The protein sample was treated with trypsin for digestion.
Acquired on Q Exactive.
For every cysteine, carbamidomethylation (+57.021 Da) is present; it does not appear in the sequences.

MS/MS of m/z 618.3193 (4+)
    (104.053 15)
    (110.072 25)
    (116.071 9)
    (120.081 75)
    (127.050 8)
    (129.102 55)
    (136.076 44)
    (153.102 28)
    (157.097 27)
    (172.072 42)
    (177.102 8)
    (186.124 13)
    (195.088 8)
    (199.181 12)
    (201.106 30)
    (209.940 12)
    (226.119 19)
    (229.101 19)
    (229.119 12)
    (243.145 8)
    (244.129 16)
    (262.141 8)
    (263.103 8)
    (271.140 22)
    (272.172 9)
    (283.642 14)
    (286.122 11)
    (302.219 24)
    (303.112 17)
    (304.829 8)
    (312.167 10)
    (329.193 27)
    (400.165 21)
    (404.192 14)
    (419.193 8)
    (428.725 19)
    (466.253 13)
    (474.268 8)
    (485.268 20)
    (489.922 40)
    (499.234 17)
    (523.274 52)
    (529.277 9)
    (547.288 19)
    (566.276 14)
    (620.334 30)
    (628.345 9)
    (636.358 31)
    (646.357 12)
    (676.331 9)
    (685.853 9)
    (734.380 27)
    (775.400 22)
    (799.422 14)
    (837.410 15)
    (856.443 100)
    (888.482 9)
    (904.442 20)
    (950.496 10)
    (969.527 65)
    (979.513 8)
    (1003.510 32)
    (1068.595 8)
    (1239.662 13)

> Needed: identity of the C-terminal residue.
It is arginine (R).

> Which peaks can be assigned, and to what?
272.172 -> y2; 329.193 -> y3; 466.253 -> y4; 523.274 -> y5; 262.141 -> y5 2+; 636.358 -> y6; 799.422 -> y7; 856.443 -> y8; 428.725 -> y8 2+; 969.527 -> y9; 485.268 -> y9 2+; 1068.595 -> y10; 1239.662 -> y12; 620.334 -> y12 2+; 685.853 -> y13 2+; 734.380 -> y14 2+; 489.922 -> y14 3+; 157.097 -> b2; 419.193 -> b4; 547.288 -> b5; 646.357 -> b6; 775.400 -> b7; 888.482 -> b8; 1003.510 -> b9; 312.167 -> y3-NH3; 904.442 -> y17-NH3 2+; 529.277 -> b5-H2O; 628.345 -> b6-H2O; 129.102 -> a2; 172.072 -> GN internal; 195.088 -> GH internal; 201.106 -> PM-CO internal; 229.101 -> PM internal; 229.119 -> VE internal; 244.129 -> DK internal; 263.103 -> FD internal; 271.140 -> GNV internal; 286.122 -> PMG internal; 303.112 -> MGN internal; 400.165 -> PMGN internal; 499.234 -> PMGNV internal; 104.053 -> immonium M; 110.072 -> immonium H; 120.081 -> immonium F; 136.076 -> immonium Y

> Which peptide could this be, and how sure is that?
VGFDKVEIDPMGNVLGYIGHGPR
ID confidence: very high, 99%

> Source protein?
Uncharacterized protein YgeY (ygeY, P65809), residues 52 to 74.

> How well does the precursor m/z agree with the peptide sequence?
The theoretical value, m/z 618.3191, yields a relative error of +0.3 ppm.

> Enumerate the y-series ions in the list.
y2, y3, y4, y5, y6, y7, y8, y9, y10, y12, y13 and y14.